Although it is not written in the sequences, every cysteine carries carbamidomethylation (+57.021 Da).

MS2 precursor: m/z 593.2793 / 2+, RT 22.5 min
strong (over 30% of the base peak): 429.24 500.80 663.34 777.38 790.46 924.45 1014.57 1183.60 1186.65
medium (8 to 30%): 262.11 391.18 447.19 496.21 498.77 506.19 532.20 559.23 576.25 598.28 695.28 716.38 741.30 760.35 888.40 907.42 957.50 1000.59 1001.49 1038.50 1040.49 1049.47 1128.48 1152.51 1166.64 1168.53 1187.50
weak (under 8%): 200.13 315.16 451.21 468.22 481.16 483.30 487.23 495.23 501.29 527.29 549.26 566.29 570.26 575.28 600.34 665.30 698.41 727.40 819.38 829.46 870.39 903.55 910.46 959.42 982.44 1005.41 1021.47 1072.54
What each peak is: 429.24 (y4); 663.34 (y6); 777.38 (y7); 924.45 (y8); 1038.50 (y9); 262.11 (b2); 982.44 (b8); 315.16 (y3-NH3); 575.28 (y5-NH3); 760.35 (y7-NH3); 907.42 (y8-NH3); 1021.47 (y9-NH3); 506.19 (b4-NH3); 576.25 (b5-H2O)
Leading candidate: FNFNAYPQGK
Probability: 99%
Modified residues: none | Elemental formula: C56H76N14O15 | Calculated monoisotopic mass: 1184.5615 Da | Precursor error: -14.7 ppm | Share of listed intensity explained: 36% | Bonds covered: 6 of 9 | Protein: FAD-binding PCMH-type domain-containing protein (PDIGIT_LOCUS9646, A0A9W4XM03) | Species: Periconia digitata

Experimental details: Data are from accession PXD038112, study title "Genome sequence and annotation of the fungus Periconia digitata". Derived from Periconia digitata. Experimental condition: strain: Y3 (CNCM I-4278); material: mycelium. The proteins had been digested by trypsin. Instrument for these spectra: timsTOF Pro.